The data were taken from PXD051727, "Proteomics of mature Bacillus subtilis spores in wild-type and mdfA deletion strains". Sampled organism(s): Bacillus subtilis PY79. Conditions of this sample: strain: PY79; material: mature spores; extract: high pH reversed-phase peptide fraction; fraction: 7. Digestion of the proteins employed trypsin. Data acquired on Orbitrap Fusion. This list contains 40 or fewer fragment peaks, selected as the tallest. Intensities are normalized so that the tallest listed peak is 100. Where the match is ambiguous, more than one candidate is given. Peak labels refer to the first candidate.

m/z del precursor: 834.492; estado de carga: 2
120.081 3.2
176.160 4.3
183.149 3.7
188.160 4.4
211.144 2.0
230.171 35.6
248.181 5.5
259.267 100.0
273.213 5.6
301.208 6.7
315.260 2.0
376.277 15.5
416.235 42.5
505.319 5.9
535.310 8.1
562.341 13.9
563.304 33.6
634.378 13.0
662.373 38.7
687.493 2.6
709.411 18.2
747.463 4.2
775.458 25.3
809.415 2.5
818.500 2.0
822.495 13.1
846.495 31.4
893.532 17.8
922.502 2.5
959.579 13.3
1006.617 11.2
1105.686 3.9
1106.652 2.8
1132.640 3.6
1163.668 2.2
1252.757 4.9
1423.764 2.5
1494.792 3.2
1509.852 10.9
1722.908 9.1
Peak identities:
120.081 → immonium F
230.171 → whole tag
273.213 → a_1+
301.208 → b_1+
376.277 → y_1+
416.235 → b_2+
505.319 → y_2+
535.310 → a_3+
562.341 → y_3+
563.304 → b_3+
634.378 → a_4+
662.373 → b_4+
709.411 → y_4+
747.463 → a_5+
775.458 → b_5+
818.500 → a_6+
822.495 → y_5+
846.495 → b_6+
893.532 → y_6+
959.579 → b_7+
1006.617 → y_7+
1105.686 → y_8+
1106.652 → b_8+
1163.668 → b_9+
1252.757 → y_9+
Plausible peptides: {"[TMT6plex]-ADFVIALFGEK[TMT6plex]": "very high, 99%"}
Elemental formula: C74[13C]8H128N14[15N]2O20; Calculated monoisotopic mass: 1666.9700 Da; Share of listed intensity explained: 70%; Bond coverage: 10 of 10; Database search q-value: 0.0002; Source protein: Uncharacterized protein YtoQ (ytoQ, O34305); Position in protein: 78-88; Species: Bacillus subtilis; Order not shown by the fragments: none